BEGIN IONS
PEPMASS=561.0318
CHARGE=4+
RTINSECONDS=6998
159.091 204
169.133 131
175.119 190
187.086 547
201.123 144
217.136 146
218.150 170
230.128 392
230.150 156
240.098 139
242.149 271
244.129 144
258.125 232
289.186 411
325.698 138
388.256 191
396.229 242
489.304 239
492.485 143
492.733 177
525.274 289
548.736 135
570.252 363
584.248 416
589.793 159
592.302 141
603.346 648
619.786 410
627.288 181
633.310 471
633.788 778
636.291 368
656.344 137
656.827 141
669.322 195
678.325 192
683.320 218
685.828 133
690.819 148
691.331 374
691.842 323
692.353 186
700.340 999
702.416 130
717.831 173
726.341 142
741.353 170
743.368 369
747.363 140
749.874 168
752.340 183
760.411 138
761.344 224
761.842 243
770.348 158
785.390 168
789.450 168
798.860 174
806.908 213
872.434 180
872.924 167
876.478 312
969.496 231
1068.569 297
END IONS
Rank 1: TKEQANAVSEAVVSSVNTVAAK, carrying a calcium ion in place of two protons (+37.947 Da) at an undetermined site, 90%
Peaks accounted for: 201.123 is y2-NH3; 218.150 is y2; 230.150 is b2; 242.149 is internal-VAA; 244.129 is b4++; 289.186 is y3; 388.256 is y4; 489.304 is y5; 548.736 is b10++; 584.248 is b11++; 603.346 is y6; 633.788 is b12++; 656.827 is y13++; 683.320 is b13++; 691.331 is y14-H2O++; 700.340 is y14++; 702.416 is y7; 717.831 is b14-H2O++; 726.341 is b7-NH3; 741.353 is y15-NH3++; 743.368 is b7; 749.874 is y15++; 761.344 is b15-H2O++; 761.842 is b15-NH3++; 770.348 is b15++; 785.390 is y16++; 789.450 is y8; 876.478 is y9

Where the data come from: Species listed for the study: Macaca mulatta and Rattus norvegicus. The sample: material: dorsolateral prefrontal cortex; time: 25.3 years of age; age group: aged; extract: heat-stable fraction, total lysate (unenriched). Digestion was done with trypsin. Mass spectrometer: Q Exactive.